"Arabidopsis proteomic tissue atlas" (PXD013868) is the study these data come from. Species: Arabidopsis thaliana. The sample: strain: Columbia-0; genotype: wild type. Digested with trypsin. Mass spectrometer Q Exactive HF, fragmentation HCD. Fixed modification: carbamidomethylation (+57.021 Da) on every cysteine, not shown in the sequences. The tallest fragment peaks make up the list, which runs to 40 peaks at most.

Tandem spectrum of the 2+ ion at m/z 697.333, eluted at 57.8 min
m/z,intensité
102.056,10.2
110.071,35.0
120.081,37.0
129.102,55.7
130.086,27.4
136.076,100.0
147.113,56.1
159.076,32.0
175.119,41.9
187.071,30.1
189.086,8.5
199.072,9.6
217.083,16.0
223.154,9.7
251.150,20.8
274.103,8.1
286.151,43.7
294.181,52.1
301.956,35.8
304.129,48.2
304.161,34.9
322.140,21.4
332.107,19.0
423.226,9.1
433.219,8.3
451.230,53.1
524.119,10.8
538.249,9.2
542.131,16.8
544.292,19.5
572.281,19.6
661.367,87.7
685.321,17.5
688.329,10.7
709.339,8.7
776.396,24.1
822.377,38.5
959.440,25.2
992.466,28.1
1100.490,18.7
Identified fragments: y1 +K (147.113) | y2 +F (294.181) | y3 +E (423.226) | y4 +D (538.249) | y5 +F (685.321) | y6 +H (822.377) | y7 +H (959.440) | b2 +AS (159.076) | b3 +Y (322.140) | b5 +LH (572.281) | b6 +H (709.339) | b9 +FDE (1100.490) | y1-H2O (129.102) | y1-NH3 (130.086) | b3-H2O (304.129) | a5 (544.292) | parent-H2O++ (688.329) | internal LH-CO (223.154) | internal LH (251.150) | imm E (102.056) | imm H (110.071) | imm F (120.081) | imm Y (136.076)
Candidates, best first:
* ASYLHHFDEFK [firm, 99%]
Matched intensity: 59%
Bonds covered: 9 of 10
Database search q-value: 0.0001
Observed mass: 1392.651 Da
Residues the ladder does not order: A1-S2